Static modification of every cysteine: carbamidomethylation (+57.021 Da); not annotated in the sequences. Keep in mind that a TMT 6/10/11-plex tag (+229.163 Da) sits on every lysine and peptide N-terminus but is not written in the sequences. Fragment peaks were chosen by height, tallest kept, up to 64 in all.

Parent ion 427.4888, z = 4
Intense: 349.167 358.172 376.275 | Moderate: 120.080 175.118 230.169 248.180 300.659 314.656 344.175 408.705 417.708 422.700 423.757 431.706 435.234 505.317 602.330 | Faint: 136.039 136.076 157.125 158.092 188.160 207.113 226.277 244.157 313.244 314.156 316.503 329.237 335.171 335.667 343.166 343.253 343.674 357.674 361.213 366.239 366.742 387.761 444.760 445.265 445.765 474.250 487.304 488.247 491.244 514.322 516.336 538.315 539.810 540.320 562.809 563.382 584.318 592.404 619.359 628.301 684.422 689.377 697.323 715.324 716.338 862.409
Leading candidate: TCHSFIINEK (0.99)
Mods: only the fixed ones
Formula: C70[13C]8H125N17[15N]2O21S
Calculated mass: 1705.9227 Da
Error: +2.0 ppm
Matched intensity: 59%
Stretches of unproven order: T1-C2
Ion assignments:
y1: 376.275
y2: 505.317
y3: 619.359
y7²⁺: 540.320
b2: 491.244
b3: 628.301
b3²⁺: 314.656
b4²⁺: 358.172
b5: 862.409
b5²⁺: 431.706
b6²⁺: 488.247
y2-H2O: 487.304
y2-H2O²⁺: 244.157
y3-NH3: 602.330
b4-H2O: 697.323
b4-H2O²⁺: 349.167
b5-H2O²⁺: 422.700
imm F: 120.080
tag ion: 230.169

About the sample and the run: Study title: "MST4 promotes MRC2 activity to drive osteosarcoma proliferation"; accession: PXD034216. The sample comes from Homo sapiens. Recorded for this sample: strain: SaOS-2; material: osteosarcoma cells; tmt mix: MST4 overexpression and empty vector control, three replicates each. Digestion enzyme: trypsin. Fragmentation: HCD; instrument: Orbitrap Fusion.